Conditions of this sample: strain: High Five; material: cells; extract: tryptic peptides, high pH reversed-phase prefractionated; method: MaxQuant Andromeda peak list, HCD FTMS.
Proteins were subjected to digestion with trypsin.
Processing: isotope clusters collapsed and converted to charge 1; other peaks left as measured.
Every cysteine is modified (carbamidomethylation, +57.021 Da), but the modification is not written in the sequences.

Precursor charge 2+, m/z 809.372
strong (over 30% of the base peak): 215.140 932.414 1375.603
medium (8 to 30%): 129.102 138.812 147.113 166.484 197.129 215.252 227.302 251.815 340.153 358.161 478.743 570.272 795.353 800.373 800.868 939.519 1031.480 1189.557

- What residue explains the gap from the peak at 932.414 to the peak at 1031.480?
  They sit 99.066 apart, and that matches valine (V) (residue mass 99.068).

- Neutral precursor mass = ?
  Neutral mass: 1616.729 Da; formula: (m/z − 1.00728) × 2.

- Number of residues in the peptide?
  14 residues.

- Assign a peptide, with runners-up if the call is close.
  EIDASAVHCLTCNK (99%)

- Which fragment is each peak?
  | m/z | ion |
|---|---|
| 932.41 | y7 |
| 215.14 | a2 |
| 1375.60 | y12 |
| 340.15 | b3-H2O |
| 795.35 | y6 |
| 1189.56 | y10 |
| 800.87 | p-NH3++ |
| 129.10 | y1-H2O |
| 1031.48 | y8 |
| 800.37 | p-H2O++ |
| 358.16 | b3 |
| 147.11 | y1 |

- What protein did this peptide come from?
  Uncharacterized protein LOC113494730 (LOC113494730, A0A7E5VL01, Trichoplusia ni), residues 166 to 179.

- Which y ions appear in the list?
  y1, y6, y7, y8, y10 and y12.